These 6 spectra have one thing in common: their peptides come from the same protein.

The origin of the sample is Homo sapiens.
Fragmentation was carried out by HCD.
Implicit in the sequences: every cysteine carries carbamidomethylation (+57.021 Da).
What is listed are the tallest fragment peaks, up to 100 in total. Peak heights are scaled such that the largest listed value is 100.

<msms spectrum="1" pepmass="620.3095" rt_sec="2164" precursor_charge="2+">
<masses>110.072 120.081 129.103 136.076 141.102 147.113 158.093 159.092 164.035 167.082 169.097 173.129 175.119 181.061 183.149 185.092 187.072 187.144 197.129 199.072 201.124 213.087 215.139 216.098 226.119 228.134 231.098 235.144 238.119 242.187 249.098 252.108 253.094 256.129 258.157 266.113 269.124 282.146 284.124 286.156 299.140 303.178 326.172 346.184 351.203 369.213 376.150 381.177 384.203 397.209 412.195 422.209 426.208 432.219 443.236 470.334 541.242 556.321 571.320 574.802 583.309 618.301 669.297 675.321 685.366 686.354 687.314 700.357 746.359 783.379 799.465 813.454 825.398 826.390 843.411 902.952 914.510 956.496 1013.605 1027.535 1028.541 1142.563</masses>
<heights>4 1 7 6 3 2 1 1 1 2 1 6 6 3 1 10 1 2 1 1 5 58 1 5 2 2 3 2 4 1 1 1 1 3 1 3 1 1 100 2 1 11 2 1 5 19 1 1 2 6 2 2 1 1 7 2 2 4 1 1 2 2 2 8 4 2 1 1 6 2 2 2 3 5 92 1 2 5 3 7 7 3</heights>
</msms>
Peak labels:
175.119  y1
303.178  y2
432.219  y3
618.301  y4
675.321  y5
746.359  y6
843.411  y7
422.209  y7²⁺
956.496  y8
1027.535  y9
1142.563  y10
213.087  b2
284.124  b3
397.209  b4
158.093  y1-NH3
825.398  y7-H2O
826.390  y7-NH3
266.113  b3-H2O
185.092  a2
256.129  a3
369.213  a4
141.102  PA-CO internal
169.097  PA internal
187.072  DA internal
226.119  PAG internal
541.242  PAGWE internal
669.297  PAGWEQ internal
159.092  imm. W
1028.541  y9+i
Peptide call: PDALPAGWEQR (near certain)

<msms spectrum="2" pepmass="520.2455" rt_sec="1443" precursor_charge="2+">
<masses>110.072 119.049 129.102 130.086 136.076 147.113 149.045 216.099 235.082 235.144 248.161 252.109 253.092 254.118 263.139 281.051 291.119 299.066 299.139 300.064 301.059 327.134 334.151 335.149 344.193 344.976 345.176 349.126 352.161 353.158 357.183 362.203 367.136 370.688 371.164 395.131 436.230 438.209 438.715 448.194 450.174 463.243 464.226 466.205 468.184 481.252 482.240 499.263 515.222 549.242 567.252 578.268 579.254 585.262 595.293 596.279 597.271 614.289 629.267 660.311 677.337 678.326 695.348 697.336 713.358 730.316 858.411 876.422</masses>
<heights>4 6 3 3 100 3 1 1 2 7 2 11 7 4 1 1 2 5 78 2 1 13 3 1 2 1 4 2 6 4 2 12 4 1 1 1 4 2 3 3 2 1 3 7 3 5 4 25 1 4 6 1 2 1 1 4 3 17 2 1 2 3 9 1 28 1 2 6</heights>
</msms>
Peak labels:
147.113  y1
248.161  y2
362.203  y3
499.263  y4
614.289  y5
713.358  y6
357.183  y6²⁺
876.422  y7
438.715  y7²⁺
327.134  b2
129.102  y1-H2O
130.086  y1-NH3
344.193  y3-H2O
345.176  y3-NH3
481.252  y4-H2O
482.240  y4-NH3
596.279  y5-H2O
695.348  y6-H2O
858.411  y7-H2O
299.139  a2
216.099  NT internal
235.144  YV-CO internal
252.109  HN internal
253.092  DH internal
263.139  YV internal
335.149  HNT-H2O internal
352.161  VDH internal
353.158  HNT internal
367.136  DHN internal
466.205  VDHN internal
468.184  DHNT internal
515.222  YVDH internal
110.072  imm. H
136.076  imm. Y
Peptide call: YYVDHNTK (near certain)

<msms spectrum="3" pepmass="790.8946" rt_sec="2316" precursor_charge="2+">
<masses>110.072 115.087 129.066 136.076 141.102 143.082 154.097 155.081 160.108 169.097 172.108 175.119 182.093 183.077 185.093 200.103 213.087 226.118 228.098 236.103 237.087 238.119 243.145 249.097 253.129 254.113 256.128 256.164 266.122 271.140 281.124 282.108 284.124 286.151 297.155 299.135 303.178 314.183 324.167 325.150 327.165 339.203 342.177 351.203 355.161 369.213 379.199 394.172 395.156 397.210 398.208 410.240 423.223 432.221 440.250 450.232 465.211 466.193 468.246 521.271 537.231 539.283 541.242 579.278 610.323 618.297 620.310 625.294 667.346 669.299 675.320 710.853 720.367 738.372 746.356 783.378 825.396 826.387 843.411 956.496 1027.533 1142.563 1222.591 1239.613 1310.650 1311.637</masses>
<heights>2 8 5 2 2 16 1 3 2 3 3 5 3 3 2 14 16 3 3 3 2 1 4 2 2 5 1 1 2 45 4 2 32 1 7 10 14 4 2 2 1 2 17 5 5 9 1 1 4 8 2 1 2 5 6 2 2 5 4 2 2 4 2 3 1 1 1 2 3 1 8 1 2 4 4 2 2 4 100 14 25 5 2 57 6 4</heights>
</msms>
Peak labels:
175.119  y1
303.178  y2
432.221  y3
618.297  y4
675.320  y5
746.356  y6
843.411  y7
956.496  y8
1027.533  y9
1142.563  y10
1239.613  y11
620.310  y11²⁺
1310.650  y12
143.082  b2
271.140  b3
342.177  b4
625.294  b7
738.372  b8
286.151  y2-NH3
825.396  y7-H2O
826.387  y7-NH3
1222.591  y11-NH3
710.853  y13-H2O²⁺
253.129  b3-H2O
254.113  b3-NH3
324.167  b4-H2O
325.150  b4-NH3
537.231  b6-NH3
720.367  b8-H2O
115.087  a2
243.145  a3
314.183  a4
129.066  AG internal
141.102  AP-CO internal
169.097  AP internal
172.108  AQ-CO internal
185.093  PD-CO internal
200.103  AQ internal
213.087  PD internal
226.118  PAG internal
284.124  APD internal
297.155  QAP internal
339.203  LPAG internal
355.161  APDA internal
397.210  PDAL internal
541.242  PAGWE internal
669.299  PAGWEQ internal
Peptide call: AAQAPDALPAGWEQR (near certain)

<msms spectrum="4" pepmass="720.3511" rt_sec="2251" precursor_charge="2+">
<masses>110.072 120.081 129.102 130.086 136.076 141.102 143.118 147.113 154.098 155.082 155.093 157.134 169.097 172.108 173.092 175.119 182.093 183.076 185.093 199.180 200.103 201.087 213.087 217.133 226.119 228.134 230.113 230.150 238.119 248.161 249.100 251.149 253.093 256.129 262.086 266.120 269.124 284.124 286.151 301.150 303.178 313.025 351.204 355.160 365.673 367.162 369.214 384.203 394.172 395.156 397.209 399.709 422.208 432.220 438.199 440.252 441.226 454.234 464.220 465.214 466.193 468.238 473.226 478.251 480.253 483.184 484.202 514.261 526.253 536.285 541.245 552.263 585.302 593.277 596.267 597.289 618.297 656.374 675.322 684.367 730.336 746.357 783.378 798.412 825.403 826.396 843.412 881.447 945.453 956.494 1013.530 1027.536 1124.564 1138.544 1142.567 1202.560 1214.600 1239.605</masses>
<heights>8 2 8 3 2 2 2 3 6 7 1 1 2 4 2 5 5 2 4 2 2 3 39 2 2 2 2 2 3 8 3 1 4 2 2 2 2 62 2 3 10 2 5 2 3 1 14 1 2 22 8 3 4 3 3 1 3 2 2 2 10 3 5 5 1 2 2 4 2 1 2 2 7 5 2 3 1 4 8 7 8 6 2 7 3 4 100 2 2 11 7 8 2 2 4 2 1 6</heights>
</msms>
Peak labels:
175.119  y1
303.178  y2
432.220  y3
618.297  y4
675.322  y5
746.357  y6
843.412  y7
422.208  y7²⁺
956.494  y8
1027.536  y9
1142.567  y10
1239.605  y11
201.087  b2
484.202  b5
597.289  b6
286.151  y2-NH3
825.403  y7-H2O
183.076  b2-H2O
395.156  b4-H2O
466.193  b5-H2O
173.092  a2
141.102  AP-CO internal
169.097  AP internal
185.093  PD-CO internal
213.087  PD internal
226.119  PAG internal
284.124  APD internal
355.160  APDA internal
397.209  PDAL internal
Peptide call: Q[+0.9840]APDALPAGWEQR (near certain)

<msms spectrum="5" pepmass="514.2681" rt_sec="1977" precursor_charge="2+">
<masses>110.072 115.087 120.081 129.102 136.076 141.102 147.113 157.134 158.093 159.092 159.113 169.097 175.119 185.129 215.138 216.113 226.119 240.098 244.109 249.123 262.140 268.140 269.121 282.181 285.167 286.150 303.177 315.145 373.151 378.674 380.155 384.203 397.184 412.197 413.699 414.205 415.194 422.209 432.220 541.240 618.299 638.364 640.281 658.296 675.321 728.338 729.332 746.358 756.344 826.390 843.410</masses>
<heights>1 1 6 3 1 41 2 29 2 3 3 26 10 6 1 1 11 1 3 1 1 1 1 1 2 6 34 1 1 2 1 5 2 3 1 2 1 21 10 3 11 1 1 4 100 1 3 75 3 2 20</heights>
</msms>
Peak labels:
175.119  y1
303.177  y2
432.220  y3
618.299  y4
675.321  y5
746.358  y6
843.410  y7
422.209  y7²⁺
185.129  b2
282.181  b3
158.093  y1-NH3
285.167  y2-H2O
286.150  y2-NH3
414.205  y3-H2O
415.194  y3-NH3
658.296  y5-NH3
729.332  y6-NH3
826.390  y7-NH3
413.699  y7-NH3²⁺
157.134  a2
141.102  PA-CO internal
169.097  PA internal
216.113  GW-CO internal
226.119  PAG internal
244.109  GW internal
315.145  AGW internal
373.151  GWE internal
412.197  PAGW internal
541.240  PAGWE internal
159.092  imm. W
Peptide call: ALPAGWEQR (near certain)

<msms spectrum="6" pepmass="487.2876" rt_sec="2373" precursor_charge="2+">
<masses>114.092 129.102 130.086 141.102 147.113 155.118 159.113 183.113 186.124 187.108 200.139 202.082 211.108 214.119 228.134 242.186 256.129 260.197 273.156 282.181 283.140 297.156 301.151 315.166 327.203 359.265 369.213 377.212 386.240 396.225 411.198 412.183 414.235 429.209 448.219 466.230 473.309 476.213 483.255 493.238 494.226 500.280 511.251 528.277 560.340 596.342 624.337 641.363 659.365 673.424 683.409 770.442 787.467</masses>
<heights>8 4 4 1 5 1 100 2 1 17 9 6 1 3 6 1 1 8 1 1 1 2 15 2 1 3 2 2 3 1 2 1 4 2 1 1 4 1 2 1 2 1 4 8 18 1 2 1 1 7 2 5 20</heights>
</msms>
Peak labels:
147.113  y1
260.197  y2
359.265  y3
473.309  y4
560.340  y5
673.424  y6
787.467  y7
187.108  b2
301.151  b3
414.235  b4
129.102  y1-H2O
130.086  y1-NH3
242.186  y2-H2O
770.442  y7-NH3
283.140  b3-H2O
396.225  b4-H2O
483.255  b5-H2O
159.113  a2
273.156  a3
386.240  a4
186.124  VN-CO internal
200.139  NL-CO internal
202.082  SN internal
214.119  VN internal
228.134  NL internal
297.156  NLS-H2O internal
315.166  NLS internal
327.203  VNL internal
429.209  NLSN internal
Peptide call: SVNLSNVLK (near certain)

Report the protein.
NEDD4-like E3 ubiquitin-protein ligase WWP2 (WWP2, O00308).

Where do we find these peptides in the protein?
SVNLSNVLK (100-108), AAQAPDALPAGWEQR (295-309), QAPDALPAGWEQR (297-309), PDALPAGWEQR (299-309), ALPAGWEQR (301-309), YYVDHNTK (317-324).

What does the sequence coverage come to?
The peptides include 32 of the 870 residues of the protein (4%).